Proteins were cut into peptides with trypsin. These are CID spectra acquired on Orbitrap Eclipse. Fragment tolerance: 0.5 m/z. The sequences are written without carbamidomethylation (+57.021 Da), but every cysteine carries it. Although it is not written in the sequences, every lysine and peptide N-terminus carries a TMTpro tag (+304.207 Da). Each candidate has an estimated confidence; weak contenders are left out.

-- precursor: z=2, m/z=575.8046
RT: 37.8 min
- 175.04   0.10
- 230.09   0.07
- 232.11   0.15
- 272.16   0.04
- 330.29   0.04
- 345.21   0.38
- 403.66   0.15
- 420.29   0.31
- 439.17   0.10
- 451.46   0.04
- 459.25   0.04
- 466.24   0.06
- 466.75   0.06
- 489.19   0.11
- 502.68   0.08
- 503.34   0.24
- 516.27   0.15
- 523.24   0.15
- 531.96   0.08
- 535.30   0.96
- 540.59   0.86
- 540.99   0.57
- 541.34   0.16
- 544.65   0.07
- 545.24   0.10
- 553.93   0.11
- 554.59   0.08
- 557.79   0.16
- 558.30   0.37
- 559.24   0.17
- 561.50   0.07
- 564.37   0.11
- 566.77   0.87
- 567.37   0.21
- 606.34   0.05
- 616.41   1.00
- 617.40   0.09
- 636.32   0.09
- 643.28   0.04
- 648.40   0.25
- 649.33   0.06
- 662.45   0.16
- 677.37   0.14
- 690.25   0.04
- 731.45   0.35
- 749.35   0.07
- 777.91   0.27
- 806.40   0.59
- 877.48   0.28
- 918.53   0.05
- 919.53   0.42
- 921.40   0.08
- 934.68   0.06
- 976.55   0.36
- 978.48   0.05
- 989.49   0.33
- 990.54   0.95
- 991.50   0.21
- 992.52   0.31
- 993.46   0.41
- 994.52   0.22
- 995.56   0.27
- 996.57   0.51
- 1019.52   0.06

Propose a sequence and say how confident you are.
DDAAEAVR
Conf.: almost certain
Alternative assignments: none found

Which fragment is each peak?
mz,ion
175.04,y(1) +R
345.21,y(3) +AV
545.24,y(5) +AE
616.41,y(6) +A
731.45,y(7) +D
420.29,b(1) +D
535.30,b(2) +D
606.34,b(3) +A
677.37,b(4) +A
806.40,b(5) +E
877.48,b(6) +A
976.55,b(7) +V
566.77,prec-H2O^2
617.40,y(6) M+1

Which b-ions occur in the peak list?
b1, b2, b3, b4, b5, b6 and b7.

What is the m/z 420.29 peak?
The signal at m/z 420.29 corresponds to b(1), namely the first residue (D), charge 1+.